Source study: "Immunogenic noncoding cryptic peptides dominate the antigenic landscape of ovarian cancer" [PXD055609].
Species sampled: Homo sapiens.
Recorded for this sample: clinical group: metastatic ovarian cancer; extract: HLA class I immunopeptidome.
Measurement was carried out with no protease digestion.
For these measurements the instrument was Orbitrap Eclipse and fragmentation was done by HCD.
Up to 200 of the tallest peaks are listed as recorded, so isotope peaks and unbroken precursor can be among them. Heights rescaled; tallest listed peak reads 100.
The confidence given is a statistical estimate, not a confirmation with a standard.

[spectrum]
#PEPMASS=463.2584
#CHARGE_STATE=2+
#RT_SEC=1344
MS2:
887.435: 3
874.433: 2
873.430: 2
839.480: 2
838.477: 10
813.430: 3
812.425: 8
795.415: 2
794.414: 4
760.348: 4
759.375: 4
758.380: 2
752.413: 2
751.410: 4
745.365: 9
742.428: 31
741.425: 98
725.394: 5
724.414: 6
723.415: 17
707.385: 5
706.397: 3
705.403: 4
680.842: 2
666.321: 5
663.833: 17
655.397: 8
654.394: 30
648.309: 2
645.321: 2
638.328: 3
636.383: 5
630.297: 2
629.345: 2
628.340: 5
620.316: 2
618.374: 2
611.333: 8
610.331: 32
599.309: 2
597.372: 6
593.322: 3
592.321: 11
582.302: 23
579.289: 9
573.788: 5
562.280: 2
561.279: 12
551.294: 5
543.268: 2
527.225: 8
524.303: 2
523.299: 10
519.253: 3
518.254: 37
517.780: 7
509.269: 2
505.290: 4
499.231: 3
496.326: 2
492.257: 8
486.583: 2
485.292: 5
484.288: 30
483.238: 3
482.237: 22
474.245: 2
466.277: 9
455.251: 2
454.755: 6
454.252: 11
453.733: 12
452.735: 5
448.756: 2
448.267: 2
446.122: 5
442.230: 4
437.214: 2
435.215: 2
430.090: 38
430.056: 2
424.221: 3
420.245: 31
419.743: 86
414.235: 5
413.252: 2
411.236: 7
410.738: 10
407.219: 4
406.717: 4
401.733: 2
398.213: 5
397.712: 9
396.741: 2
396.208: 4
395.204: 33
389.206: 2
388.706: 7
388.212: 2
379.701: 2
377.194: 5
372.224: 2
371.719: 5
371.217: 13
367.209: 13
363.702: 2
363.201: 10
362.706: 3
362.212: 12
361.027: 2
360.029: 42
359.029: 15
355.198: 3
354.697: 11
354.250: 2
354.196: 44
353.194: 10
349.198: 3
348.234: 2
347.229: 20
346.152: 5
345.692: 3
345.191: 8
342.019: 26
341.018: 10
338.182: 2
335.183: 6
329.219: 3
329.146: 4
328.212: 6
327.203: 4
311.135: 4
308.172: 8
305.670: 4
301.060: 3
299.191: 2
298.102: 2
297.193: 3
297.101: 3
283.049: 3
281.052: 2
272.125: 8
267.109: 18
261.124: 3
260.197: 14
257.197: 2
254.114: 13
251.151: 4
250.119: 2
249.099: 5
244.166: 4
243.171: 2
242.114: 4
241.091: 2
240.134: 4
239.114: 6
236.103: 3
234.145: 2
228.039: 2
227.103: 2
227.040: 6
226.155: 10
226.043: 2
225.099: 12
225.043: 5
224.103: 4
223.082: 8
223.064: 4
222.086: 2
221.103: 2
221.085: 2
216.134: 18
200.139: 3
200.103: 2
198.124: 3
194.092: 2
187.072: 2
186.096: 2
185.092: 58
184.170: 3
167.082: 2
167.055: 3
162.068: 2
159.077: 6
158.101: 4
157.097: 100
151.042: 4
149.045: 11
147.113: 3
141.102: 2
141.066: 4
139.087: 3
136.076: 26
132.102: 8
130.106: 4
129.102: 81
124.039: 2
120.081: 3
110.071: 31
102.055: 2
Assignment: SPSGLHSKL
P(correct): 0.99
Close rivals: none
Modifications: none | Elemental formula: C40H68N12O13 | Calculated mass: 924.5029 Da | Precursor error: -0.7 ppm | Species: Homo sapiens | Neutral mass: 924.502 Da
Peaks accounted for: imm H = 110.07, y1 = 132.10, a2 = 157.10, a2 M+1 = 158.10, b2-H2O = 167.08, b2 = 185.09, b2 M+1 = 186.10, int SK-H2O = 198.12, int SK = 216.13, int PSG-H2O = 224.10, int HS = 225.10, int PSG = 242.11, y2-NH3 = 243.17, int LH = 251.15, b3-H2O = 254.11, y2 = 260.20, b3 = 272.13, y5++ = 299.19, int GLH = 308.17, b4-H2O = 311.14, b4 = 329.15, y3-H2O = 329.22, int HSK-H2O = 335.18, int LHS = 338.18, y3 = 347.23, y3 M+1 = 348.23, int HSK = 353.19, int PSGL = 355.20, y7-H2O++ = 362.21, y7-NH3++ = 362.71, y7++ = 371.22, y7++ M+1 = 371.72, y7++ M+2 = 372.22, b8-H2O++ = 388.71, b8-H2O++ M+1 = 389.21, int SGLH = 395.20, int SGLH M+1 = 396.21, b8++ = 397.71, b8++ M+1 = 398.21, y8-H2O++ = 410.74, y8-H2O++ M+1 = 411.24, a5 = 414.24, y8++ = 419.74, y8++ M+1 = 420.25, b5-H2O = 424.22, b5 = 442.23, precursor-H2O++ = 454.25, precursor-H2O++ M+1 = 454.76, y4-H2O = 466.28, y4 = 484.29, y4 M+1 = 485.29, int PSGLH = 492.26, a6 = 551.29, b6-H2O = 561.28, b6-H2O M+1 = 562.28, b6 = 579.29, y5 = 597.37, y6-H2O = 636.38, a7 = 638.33, b7-H2O = 648.31, y6 = 654.39, y6 M+1 = 655.40, b7 = 666.32, y7-H2O = 723.42, y7-H2O M+1 = 724.41, y7 = 741.43, y7 M+1 = 742.43, b8 = 794.41, b8 M+1 = 795.42, y8 = 838.48, y8 M+1 = 839.48